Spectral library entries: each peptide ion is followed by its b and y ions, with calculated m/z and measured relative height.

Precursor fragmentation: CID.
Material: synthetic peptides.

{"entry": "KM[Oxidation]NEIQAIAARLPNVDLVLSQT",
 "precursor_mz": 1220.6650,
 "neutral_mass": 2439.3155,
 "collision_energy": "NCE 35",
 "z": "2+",
 "peak_list": [[448.2402,2,"y4"],[519.2231,2,"b4"],[547.3086,2,"y5"],[621.8348,3,"b11(2+)"],[632.3073,6,"b5"],[660.3926,11,"y6"],[678.3768,3,"b12(2+)"],[713.4066,1,"y13(2+)"],[726.9032,2,"b13(2+)"],[748.9252,2,"y14(2+)"],[760.3658,6,"b6"],[775.4196,3,"y7"],[783.9247,2,"b14(2+)"],[831.4029,7,"b7"],[833.4589,5,"b15(2+)"],[840.9858,2,"y16(2+)"],[874.4880,4,"y8"],[890.9724,12,"b16(2+)"],[944.4870,22,"b8"],[947.5144,20,"b17(2+)"],[961.5571,2,"y18(2+)"],[988.5309,17,"y9"],[997.0486,93,"b18(2+)"],[1015.5241,12,"b9"],[1026.0784,2,"y19(2+)"],[1053.5906,98,"b19(2+)"],[1083.0999,3,"y20(2+)"],[1085.5837,32,"y10"],[1086.5612,29,"b10"],[1097.1067,22,"b20(2+)"],[1156.6176,6,"y21(2+)"],[1161.1360,100,"b21(2+)"],[1198.6677,14,"y11"],[1242.6624,13,"b11"],[1354.7689,25,"y12"],[1355.7463,58,"b12"],[1425.8060,33,"y13"],[1452.7992,3,"b13"],[1496.8431,61,"y14"],[1566.8420,4,"b14"],[1609.9271,15,"y15"],[1665.9105,14,"b15"],[1680.9644,17,"y16"],[1780.9374,28,"b16"],[1809.0228,12,"y17"],[1894.0215,5,"b17"],[1922.1069,6,"y18"],[1993.0900,4,"b18"]]}

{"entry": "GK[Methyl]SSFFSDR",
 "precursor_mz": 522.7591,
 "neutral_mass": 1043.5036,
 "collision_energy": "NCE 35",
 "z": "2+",
 "peak_list": [[175.1190,30,"y1"],[200.1394,19,"b2"],[287.1714,9,"b3"],[290.1459,3,"y2"],[374.2034,4,"b4"],[377.1779,7,"y3"],[494.2484,8,"y8(2+)"],[668.3402,9,"b6"],[671.3148,19,"y5"],[755.3723,3,"b7"],[758.3468,37,"y6"],[845.3788,100,"y7"],[870.3992,65,"b8"]]}

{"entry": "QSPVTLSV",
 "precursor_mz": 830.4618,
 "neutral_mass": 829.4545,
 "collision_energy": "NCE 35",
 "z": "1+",
 "peak_list": [[318.2024,3,"y3"],[412.2191,4,"b4"],[419.2500,4,"y4"],[513.2667,21,"b5"],[615.3712,2,"y6"],[626.3508,72,"b6"],[713.3828,100,"b7"]]}